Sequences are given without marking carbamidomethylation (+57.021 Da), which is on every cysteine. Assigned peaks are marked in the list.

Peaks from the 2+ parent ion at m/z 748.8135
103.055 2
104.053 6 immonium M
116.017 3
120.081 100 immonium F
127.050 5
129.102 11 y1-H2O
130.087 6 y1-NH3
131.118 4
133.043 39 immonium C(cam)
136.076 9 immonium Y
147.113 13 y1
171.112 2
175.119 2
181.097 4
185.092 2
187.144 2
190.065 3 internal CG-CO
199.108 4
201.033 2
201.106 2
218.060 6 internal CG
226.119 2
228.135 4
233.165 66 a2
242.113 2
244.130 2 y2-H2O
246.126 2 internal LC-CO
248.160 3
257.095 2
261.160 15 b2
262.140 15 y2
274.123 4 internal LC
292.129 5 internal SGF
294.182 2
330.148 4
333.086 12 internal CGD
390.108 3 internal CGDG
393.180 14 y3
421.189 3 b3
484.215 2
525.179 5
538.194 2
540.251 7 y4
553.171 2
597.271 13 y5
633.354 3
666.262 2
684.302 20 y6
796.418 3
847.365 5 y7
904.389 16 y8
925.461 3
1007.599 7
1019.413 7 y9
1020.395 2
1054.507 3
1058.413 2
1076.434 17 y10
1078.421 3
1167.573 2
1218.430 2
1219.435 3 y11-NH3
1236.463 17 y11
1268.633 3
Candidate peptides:
- FLCGDGYSGFMDK [99%]
PTMs: only the fixed ones
Formula: C66H93N15O21S2
Precursor error: +0.8 ppm
Intensity explained: 82%
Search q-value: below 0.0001
From protein: Cucumisin (LOC100793805, K7M592)
Position in protein: 602-614
Likely co-fragmented peptide: MPTLEEYGTNLTK (2+), giving y2 248.160, b3 330.148, y6 633.354, y7 796.418, y8 925.461, y9 1054.507, y11 1268.633

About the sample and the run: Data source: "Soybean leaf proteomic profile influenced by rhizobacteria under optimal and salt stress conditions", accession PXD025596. Origin (species): Glycine max. Conditions of this sample: material: leaf; setting: growth chamber, vermiculite; time: 28 days after planting. Proteins were proteolysed with trypsin. Instrument: Q Exactive HF.